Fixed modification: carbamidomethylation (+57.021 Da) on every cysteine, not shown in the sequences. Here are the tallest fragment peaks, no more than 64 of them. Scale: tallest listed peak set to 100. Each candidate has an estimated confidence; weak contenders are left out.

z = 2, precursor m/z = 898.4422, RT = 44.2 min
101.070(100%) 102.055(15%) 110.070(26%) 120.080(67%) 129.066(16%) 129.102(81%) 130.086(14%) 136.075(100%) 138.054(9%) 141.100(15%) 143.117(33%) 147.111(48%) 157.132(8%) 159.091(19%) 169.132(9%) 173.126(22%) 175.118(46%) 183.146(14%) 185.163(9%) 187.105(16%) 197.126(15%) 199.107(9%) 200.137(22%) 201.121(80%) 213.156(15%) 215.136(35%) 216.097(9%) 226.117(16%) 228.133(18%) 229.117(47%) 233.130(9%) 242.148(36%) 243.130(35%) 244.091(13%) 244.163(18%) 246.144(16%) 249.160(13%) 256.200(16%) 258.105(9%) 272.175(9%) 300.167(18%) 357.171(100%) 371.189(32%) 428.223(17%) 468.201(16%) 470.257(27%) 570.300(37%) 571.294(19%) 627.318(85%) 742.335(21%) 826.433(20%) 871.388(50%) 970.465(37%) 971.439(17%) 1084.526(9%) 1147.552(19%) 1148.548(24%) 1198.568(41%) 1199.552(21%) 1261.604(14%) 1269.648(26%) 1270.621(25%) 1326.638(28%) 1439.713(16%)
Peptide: DLQLQDLVEDGPPNSR (confidence 99%)
Modified residues: none; Monoisotopic mass: 1794.8748 Da; Explained intensity: 41%; Backbone bonds with an ion: 10 of 15; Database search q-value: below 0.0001; Protein match: Large ribosomal RNA subunit accumulation protein YCED homolog 2, chloroplastic (At3g19800, Q9C5M1); Species: Arabidopsis thaliana; Measured neutral mass: 1794.870 Da
Interpreted peaks: 175.118 = y1; 570.300 = y5; 627.318 = y6; 742.335 = y7; 871.388 = y8; 970.465 = y9; 1198.568 = y11; 1326.638 = y12; 1439.713 = y13; 229.117 = b2; 357.171 = b3; 470.257 = b4; 826.433 = b7; 201.121 = a2; 101.070 = Imm-Q; 102.055 = Imm-E

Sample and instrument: Organism of origin: Arabidopsis thaliana. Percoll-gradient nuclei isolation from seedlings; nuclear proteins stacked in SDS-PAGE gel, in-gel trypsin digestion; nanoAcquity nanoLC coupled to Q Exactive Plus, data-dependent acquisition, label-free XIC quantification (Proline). Experimental condition: strain: Col-0; material: seedling nuclei; time: 15-day-old seedlings; medium: MS medium with 1% sucrose; extract: nuclear protein extract. The protein sample was treated with trypsin for digestion. What were the spectra measured on? Q Exactive Plus.